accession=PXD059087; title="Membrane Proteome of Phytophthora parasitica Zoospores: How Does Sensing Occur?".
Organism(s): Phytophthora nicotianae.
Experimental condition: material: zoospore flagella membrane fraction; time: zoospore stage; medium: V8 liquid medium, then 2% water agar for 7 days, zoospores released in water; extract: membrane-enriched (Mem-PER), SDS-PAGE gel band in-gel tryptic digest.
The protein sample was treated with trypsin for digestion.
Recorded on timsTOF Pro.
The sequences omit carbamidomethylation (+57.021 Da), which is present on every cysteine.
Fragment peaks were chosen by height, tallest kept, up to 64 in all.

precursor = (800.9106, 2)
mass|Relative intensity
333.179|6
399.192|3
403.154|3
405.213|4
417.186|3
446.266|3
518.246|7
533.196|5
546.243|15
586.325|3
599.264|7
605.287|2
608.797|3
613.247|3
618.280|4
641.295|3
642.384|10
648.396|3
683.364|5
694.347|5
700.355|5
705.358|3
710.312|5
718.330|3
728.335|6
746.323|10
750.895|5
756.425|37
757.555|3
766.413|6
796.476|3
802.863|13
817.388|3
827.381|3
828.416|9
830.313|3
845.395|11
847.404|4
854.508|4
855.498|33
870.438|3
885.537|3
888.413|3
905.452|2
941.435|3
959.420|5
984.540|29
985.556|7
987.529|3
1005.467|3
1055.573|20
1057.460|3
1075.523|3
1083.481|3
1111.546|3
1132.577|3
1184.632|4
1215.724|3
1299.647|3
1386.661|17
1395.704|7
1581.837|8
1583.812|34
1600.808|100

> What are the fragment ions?
333.179 y3
399.192 b4-H2O
446.266 y4
518.246 a5
546.243 b5
599.264 b6-H2O
642.384 y6
718.330 a7
746.323 b7
756.425 y7
827.381 b8-H2O
845.395 b8
855.498 y8
941.435 b9-H2O
959.420 b9
984.540 y9
1055.573 y10
1184.632 y11
1299.647 y12
1386.661 y13
1600.808 precursor

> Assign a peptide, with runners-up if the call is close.
TLSDEAEVNPVIGQ[Deamidated]K (98%)

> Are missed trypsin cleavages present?
None present.

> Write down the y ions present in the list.
y3, y4, y6, y7, y8, y9, y10, y11, y12 and y13.

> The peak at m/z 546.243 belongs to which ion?
You are looking at b5 at m/z 546.243, which corresponds to the first 5 residues (TLSDE), charge 1+.

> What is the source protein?
G-protein alpha subunit 1 (AM587_10017707, A0A0W8AZ82), residues 111 to 125 (other genes whose proteins hold it: 2).